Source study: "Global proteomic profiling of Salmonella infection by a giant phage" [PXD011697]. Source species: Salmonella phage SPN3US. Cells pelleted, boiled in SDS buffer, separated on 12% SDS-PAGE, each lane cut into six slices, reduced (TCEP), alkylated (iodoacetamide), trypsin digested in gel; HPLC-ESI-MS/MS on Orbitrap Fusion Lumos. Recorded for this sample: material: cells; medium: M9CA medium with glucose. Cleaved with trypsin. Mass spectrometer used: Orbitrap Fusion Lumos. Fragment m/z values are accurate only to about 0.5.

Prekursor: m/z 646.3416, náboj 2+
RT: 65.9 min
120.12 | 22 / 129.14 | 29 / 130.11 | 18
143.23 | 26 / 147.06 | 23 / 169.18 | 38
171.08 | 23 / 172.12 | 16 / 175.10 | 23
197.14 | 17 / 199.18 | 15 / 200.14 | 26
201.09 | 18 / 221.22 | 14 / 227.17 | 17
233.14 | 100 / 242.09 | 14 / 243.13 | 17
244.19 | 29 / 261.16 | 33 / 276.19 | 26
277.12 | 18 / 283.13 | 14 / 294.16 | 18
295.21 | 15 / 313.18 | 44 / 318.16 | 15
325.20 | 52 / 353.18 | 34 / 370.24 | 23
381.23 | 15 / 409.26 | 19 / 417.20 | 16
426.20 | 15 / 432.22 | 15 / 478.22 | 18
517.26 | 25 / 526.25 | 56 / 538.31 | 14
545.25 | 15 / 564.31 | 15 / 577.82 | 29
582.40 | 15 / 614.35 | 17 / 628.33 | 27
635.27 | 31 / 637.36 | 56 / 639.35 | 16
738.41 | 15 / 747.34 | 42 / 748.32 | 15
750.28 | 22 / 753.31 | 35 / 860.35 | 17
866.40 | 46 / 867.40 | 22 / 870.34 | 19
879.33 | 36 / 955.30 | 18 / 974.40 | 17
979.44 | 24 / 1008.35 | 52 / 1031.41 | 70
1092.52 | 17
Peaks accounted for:
ion	m/z
y1 +K	147.06
y4 +EQL	517.26
y6 +VM	747.34
y7 +L	860.35
y8 +N	974.40
y9 +G	1031.41
b2 +M(ox)I	261.16
b3 +G	318.16
b4 +N	432.22
b5 +L	545.25
y1-H2O	129.14
y2-H2O	242.09
y3-H2O	370.24
a1	120.12
a2	233.14
b2-H2O or y2-NH3	243.13
parent-H2O 2+	637.36
y6 isotope	748.32
Call: M(ox)IGNLVMEQLK - 0.99
Modifications: oxidation on M1 | Theoretical neutral mass: 1290.6676 Da | Precursor error: +0.8 ppm | Share of listed intensity explained: 33% | Cleavages seen: 6 of 10 | Measured neutral mass: 1290.669 Da